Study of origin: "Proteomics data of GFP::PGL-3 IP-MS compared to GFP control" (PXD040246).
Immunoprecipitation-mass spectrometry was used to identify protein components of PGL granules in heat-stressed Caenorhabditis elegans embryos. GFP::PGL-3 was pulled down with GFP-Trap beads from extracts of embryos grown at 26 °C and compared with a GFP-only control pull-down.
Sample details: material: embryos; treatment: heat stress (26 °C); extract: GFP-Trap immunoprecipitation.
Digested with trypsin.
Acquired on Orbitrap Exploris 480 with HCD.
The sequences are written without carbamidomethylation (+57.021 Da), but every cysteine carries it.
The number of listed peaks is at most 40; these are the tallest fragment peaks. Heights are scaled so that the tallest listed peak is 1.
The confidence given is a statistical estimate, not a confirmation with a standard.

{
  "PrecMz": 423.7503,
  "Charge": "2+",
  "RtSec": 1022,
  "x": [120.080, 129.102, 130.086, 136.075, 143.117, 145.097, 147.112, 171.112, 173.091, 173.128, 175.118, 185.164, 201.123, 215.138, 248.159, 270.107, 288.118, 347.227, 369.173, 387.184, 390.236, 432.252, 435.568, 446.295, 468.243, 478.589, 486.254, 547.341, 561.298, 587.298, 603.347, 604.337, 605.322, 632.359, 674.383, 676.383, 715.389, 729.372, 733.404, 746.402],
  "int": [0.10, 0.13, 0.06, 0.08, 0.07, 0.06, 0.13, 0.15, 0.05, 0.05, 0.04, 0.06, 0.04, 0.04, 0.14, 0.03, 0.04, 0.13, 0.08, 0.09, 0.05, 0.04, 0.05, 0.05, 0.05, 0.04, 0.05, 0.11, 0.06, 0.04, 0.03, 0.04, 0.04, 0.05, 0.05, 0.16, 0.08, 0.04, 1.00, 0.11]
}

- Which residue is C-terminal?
  Lysine (K).

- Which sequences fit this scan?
  IGETVVTK (very high, 99%)

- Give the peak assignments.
  129.102 y1-H2O
130.086 y1-NH3
143.117 a2
147.112 y1
171.112 b2
173.128 internal TV-CO
201.123 internal TV
215.138 y4-NH3++
248.159 y2
270.107 internal GET-H2O
288.118 internal GET
347.227 y3
387.184 internal GETV
446.295 y4
547.341 y5
676.383 y6
715.389 y7-H2O
733.404 y7

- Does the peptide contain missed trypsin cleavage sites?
  No missed cleavages.

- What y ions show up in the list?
  y1, y2, y3, y4, y5, y6 and y7.

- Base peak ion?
  The peak at m/z 733.404 is y7: the last 7 residues (GETVVTK), charge 1+.

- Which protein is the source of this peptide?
  Condensin-2 complex subunit hcp-6 (hcp-6, Q95Y84), residues 158 to 165.